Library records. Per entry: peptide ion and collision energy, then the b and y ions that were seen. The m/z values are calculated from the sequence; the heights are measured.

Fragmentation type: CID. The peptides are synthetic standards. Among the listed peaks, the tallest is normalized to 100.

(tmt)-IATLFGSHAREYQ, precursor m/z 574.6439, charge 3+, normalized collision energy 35
310.14 5 y2
343.25 3 b1
402.19 37 y6++
414.29 5 b2
439.18 2 y3
445.71 15 y7++
474.22 22 y8++
515.34 37 b3
528.81 13 b8++
547.75 27 y9++
564.32 12 b9++
595.28 15 y4
604.30 2 y10++
628.42 65 b4
642.37 12 b10++
654.82 3 y11++
666.32 42 y5
690.34 5 y12++
706.90 58 b11++
775.49 20 b5
788.43 100 b12++
803.38 22 y6
832.51 18 b6
890.41 10 y7
919.55 20 b7
947.43 22 y8
1094.50 5 y9

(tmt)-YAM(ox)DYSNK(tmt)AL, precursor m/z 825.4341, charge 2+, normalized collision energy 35
393.23 18 b1
464.27 13 b2
560.40 20 y3
611.31 4 b3
629.32 5 y9++
674.44 13 y4
724.37 30 b8++
726.33 72 b4
759.89 56 b9++
761.47 39 y5
889.40 7 b5
924.54 100 y6
976.43 5 b6
1039.56 15 y7
1090.47 2 b7
1186.60 6 y8
1257.63 17 y9

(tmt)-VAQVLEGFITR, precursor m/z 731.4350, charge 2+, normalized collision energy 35
276.17 3 y2
329.24 31 b1
389.25 3 y3
400.28 19 b2
528.33 48 b3
536.32 3 y4
593.34 85 y5
627.40 45 b4
722.38 24 y6
740.49 25 b5
835.47 41 y7
869.53 69 b6
926.55 25 b7
934.54 33 y8
1062.59 28 y9
1073.62 32 b8
1133.63 100 y10
1186.70 17 b9
1287.75 9 b10

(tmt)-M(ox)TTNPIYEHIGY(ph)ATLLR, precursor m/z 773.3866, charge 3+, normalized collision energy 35
288.20 1 y2
377.21 1 b1
401.29 1 y3
502.33 2 y4
562.29 8 y9++
573.37 2 y5
626.81 2 y10++
666.83 11 b9++
693.34 10 b4
708.34 8 y11++
723.37 17 b10++
751.88 100 b11++
764.88 5 y12++
813.41 4 y13++
816.40 3 y6
873.42 36 y7
903.48 6 b6
908.91 2 b13++
959.44 2 b14++
971.48 1 y16++
986.51 14 y8
1015.98 1 b15++
1066.54 3 b7
1072.52 4 b16++
1123.57 5 y9
1195.59 9 b8
1252.61 1 y10
1415.67 2 y11

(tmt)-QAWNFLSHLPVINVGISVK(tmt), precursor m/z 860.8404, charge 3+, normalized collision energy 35
338.23 2 y4++
358.23 2 b1
376.28 21 y1
429.27 2 b2
473.30 3 y7++
475.34 9 y2
529.84 3 y8++
562.38 26 y3
579.38 1 y9++
607.32 49 b8++
615.35 3 b3
627.90 14 y10++
663.86 69 b9++
675.46 11 y4
684.44 9 y11++
712.39 6 b10++
729.39 10 b4
732.48 61 y5
752.97 4 y12++
761.92 33 b11++
796.49 6 y13++
818.46 21 b12++
831.55 23 y6
853.03 2 y14++
875.49 32 b13++
876.46 10 b5
925.02 66 b14++
926.57 12 y15++
945.59 25 y7
953.53 22 b15++
983.59 1 y16++
989.54 14 b6
1010.07 14 b16++
1053.59 13 b17++
1058.68 23 y8
1076.57 25 b7
1103.12 6 b18++
1112.15 2 y18++
1157.75 3 y9
1213.63 17 b8
1254.80 100 y10
1326.72 21 b9
1367.88 5 y11

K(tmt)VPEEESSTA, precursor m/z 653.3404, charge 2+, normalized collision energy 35
191.10 1 y2
278.13 2 y3
365.17 1 y4
457.33 56 b2
471.26 3 b6++
494.21 2 y5
514.78 16 b7++
554.39 2 b3
558.29 45 b8++
608.82 100 b9++
623.25 15 y6
683.43 5 b4
812.47 6 b5
849.35 49 y8
941.51 12 b6
1028.55 9 b7
1115.58 10 b8

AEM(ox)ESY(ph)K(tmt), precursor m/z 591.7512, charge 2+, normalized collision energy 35
201.09 2 b2
348.12 9 b3
376.28 24 y1
418.19 4 y4++
477.16 18 b4
491.71 100 y5++
556.23 6 y6++
564.20 10 b5
619.31 24 y2
706.34 45 y3
807.23 5 b6
835.38 7 y4
982.42 2 y5

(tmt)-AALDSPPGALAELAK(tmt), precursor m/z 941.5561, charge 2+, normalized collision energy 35
301.21 6 b1
372.24 14 b2
376.28 8 y1
447.31 7 y2
485.33 11 b3
560.40 11 y3
598.37 10 y10++
600.36 100 b4
687.39 33 b5
689.44 9 y4
760.48 10 y5
784.44 5 b6
873.56 9 y6
944.60 2 y7
1001.62 8 y8
1009.55 7 b9
1098.67 20 y9
1122.64 5 b10
1193.67 4 b11
1195.72 54 y10
1282.76 76 y11
1322.72 8 b12
1397.78 11 y12
1435.80 4 b13
1506.84 5 b14
1510.87 5 y13
1581.90 4 y14

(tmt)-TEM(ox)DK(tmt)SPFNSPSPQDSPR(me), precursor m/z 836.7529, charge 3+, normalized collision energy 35
286.19 2 y2
331.22 3 b1
373.22 45 y3
449.22 1 y8++
460.26 5 b2
540.29 4 b5++
583.81 13 b6++
632.34 1 b7++
671.82 6 y12++
705.87 12 b8++
713.36 8 y6
722.32 28 b4
762.89 20 b9++
800.39 7 y7
806.41 33 b10++
893.97 91 y14++
897.44 36 y8
898.45 23 b12++
984.47 11 y9
1011.01 3 b14++
1025.00 5 y16++
1068.52 100 b15++
1079.58 4 b5
1089.52 3 y17++
1098.52 12 y10
1112.04 6 b16++
1160.56 1 b17++
1166.61 6 b6
1245.59 2 y11
1342.64 12 y12
1429.67 3 y13
1611.81 1 b10

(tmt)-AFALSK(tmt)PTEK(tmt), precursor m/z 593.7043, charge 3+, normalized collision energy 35
188.64 2 y1++
301.21 16 b1
376.28 24 y1
448.28 13 b2
505.32 7 y2
519.31 18 b3
530.84 9 y5++
538.85 73 b6++
574.36 31 y6++
606.37 4 y3
630.90 13 y7++
632.40 18 b4
637.90 4 b8++
666.42 16 y8++
702.42 31 b9++
703.42 100 y4
719.43 11 b5
739.95 36 y9++
1076.69 4 b6
1147.71 2 y6

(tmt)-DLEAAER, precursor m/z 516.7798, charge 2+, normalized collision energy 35
175.12 37 y1
223.62 1 y4++
288.14 2 y5++
304.16 3 y2
345.20 40 b1
375.20 5 y3
446.24 80 y4
458.28 19 b2
575.28 11 y5
587.32 100 b3
658.36 61 b4
688.36 54 y6
729.40 72 b5
858.44 94 b6

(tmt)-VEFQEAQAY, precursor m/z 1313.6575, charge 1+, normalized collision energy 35
458.28 11 b2
605.35 12 b3
733.41 26 b4
862.45 56 b5
933.49 50 b6
1061.55 100 b7
1132.58 85 b8

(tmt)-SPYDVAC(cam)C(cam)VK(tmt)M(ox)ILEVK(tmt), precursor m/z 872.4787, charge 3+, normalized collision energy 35
317.20 17 b1
376.28 50 y1
475.34 33 y2
604.39 17 y3
692.35 100 b4
717.47 33 y4
791.41 17 b5
819.92 33 b10++
830.55 33 y5
862.45 17 b6
893.44 17 b11++
913.01 33 y11++
962.55 67 y12++
1006.52 33 b13++
1071.05 33 b14++
1120.58 17 b15++
1150.12 67 y15++

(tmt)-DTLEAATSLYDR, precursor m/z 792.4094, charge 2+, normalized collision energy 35
290.15 2 y2
345.20 50 b1
446.24 28 b2
453.21 7 y3
513.25 3 y9++
559.33 34 b3
566.29 6 y4
653.33 15 y5
688.37 100 b4
754.37 28 y6
759.41 86 b5
825.41 27 y7
830.45 39 b6
896.45 86 y8
931.49 25 b7
1018.53 20 b8
1025.49 45 y9
1131.61 10 b9
1138.57 28 y10
1239.62 57 y11
1294.67 8 b10
1409.70 78 b11